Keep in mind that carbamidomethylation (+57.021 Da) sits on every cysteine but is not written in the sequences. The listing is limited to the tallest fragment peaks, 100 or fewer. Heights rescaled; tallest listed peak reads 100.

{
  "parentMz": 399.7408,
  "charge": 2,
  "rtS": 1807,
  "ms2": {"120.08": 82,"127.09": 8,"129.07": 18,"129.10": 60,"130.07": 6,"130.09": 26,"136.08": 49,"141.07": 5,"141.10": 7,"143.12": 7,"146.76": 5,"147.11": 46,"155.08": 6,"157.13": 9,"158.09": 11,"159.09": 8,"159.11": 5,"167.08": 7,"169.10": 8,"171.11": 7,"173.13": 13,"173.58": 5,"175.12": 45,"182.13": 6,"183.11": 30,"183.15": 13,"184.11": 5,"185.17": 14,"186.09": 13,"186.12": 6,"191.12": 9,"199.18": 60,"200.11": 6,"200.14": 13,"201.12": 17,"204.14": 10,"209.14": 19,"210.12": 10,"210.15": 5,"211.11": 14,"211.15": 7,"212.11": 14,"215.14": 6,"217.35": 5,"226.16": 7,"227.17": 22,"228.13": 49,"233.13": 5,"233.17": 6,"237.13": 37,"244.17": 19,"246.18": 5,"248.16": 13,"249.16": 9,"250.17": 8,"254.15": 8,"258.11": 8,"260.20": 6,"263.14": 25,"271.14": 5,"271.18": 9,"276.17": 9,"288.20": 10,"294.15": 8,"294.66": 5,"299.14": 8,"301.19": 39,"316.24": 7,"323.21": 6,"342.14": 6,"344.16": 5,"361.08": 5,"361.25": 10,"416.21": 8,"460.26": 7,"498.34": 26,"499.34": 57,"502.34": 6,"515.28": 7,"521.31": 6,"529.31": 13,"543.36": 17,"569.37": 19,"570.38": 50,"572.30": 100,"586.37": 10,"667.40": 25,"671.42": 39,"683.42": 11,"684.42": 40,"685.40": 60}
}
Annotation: y1 +K at 147.11; y2 +P at 244.17; y3 +G at 301.19; y4 +D at 416.21; y5 +V at 515.28; y6 +G at 572.30; b2 +IL at 227.17; y1-H2O at 129.10; y1-NH3 at 130.09; y2-H2O at 226.16; a2 at 199.18
Peptide: ILGVDGPK - very high
Mods: none; Molecular formula: C36H63N9O11; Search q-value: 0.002

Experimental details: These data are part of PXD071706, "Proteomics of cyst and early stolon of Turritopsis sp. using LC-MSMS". Recorded for this sample: organism: Turritopsis sp; material: cyst; treatment: mechanical injury. Protease: trypsin. The mass spectrometer used was LTQ Orbitrap, with HCD as the fragmentation method.